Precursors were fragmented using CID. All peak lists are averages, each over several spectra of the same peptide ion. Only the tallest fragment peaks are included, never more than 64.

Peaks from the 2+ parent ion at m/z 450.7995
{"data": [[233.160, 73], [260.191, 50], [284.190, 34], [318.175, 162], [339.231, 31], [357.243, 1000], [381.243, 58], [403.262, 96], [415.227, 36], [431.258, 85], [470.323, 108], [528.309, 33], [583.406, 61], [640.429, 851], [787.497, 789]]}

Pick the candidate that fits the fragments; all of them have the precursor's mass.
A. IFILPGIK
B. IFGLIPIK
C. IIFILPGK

IFGLIPIK, labeled B.

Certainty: 99%
Peak labels:
ion	m/z
a2	233.160
y2	260.191
internal-GLI	284.190
b3	318.175
y3-H2O	339.231
y3	357.243
internal-GLIP	381.243
a4	403.262
b4	431.258
y4	470.323
y5	583.406
y6	640.429
y7	787.497